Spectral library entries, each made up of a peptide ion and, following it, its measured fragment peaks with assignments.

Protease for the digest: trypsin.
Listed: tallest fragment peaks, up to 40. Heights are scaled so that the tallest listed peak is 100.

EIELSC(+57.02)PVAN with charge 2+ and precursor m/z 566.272
84.045	7	imm(E-18)
86.097	15	imm(L/I)
87.056	18	imm(N)
102.056	9	a1
120.081	6	?
129.066	4	?
133.044	6	imm(C(cam))
133.061	100	y1
169.134	45	int PV-28
187.072	36	y2-17
197.129	41	int PV
204.098	47	y2
215.139	28	a2
225.124	16	b2-18
243.134	15	b2
248.071	6	int SC(+57.02)
268.167	9	int PVA
312.158	4	?
326.172	7	?
329.165	4	?
354.167	18	b3-18
357.159	12	int C(+57.02)PV
372.178	14	b3
383.192	4	y4-17
400.220	23	y4
416.198	6	?
426.178	4	?
439.256	5	?
441.197	4	?
444.193	8	int SC(+57.02)PV
467.251	14	b4-18
472.187	9	?
485.262	8	b4
490.197	5	int ELSC(+57.02)
515.228	4	?
554.284	9	b5-18
572.294	5	b5
601.232	7	?
714.313	9	b6-18
732.323	8	b6
Probability correct: 99%